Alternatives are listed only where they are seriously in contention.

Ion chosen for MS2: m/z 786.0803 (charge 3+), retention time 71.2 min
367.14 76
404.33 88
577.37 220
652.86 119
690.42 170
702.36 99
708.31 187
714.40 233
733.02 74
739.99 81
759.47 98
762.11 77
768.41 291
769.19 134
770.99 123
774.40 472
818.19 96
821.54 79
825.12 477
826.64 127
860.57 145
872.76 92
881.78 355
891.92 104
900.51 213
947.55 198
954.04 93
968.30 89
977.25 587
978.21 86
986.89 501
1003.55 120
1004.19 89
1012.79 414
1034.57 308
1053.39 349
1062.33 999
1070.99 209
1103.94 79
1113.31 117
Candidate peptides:
#1 ESPAPIILATDTLSSDQNVAVSK | 90%
Mass error: +0.9 ppm | Share of listed intensity explained: 72% | Bonds covered: 12 of 22 | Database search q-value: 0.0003 | Source protein: Precursor of the S-layer proteins (slpA, Q183M8) | Organism: Clostridioides difficile | Observed mass: 2355.219 Da | Residues whose order the peaks leave open: E1-S2, P3-A4, P5-I6, T10-L13, D16-V19, S22-K23
Peak annotations:
404.33 → y4
860.57 → y8
947.55 → y9
1034.57 → y10
733.02 → y14++
768.41 → y15++
825.12 → y16++
881.78 → y17++
986.89 → y19++
1070.99 → y21++
708.31 → b7
821.54 → b8
977.25 → b19++
1012.79 → b20++
1062.33 → b21++
759.47 → y15-H2O++
367.14 → b4-H2O
577.37 → b6-H2O
690.42 → b7-H2O
739.99 → b15-H2O++
968.30 → b19-H2O++
1003.55 → b20-H2O++
1053.39 → b21-H2O++

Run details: The sample was sourced from Clostridioides difficile 050-P50-2011. Recorded for this sample: material: cells (cytoplasmic proteome); genotype: wild type; treatment: high iron; dose: 15 µM iron; time: exponential growth phase; medium: Clostridium difficile minimal medium (CDMM). Digest: trypsin. Fragmentation by CID; spectra measured on LTQ Orbitrap Elite. Low-resolution MS/MS; allow 0.5 m/z on fragment masses.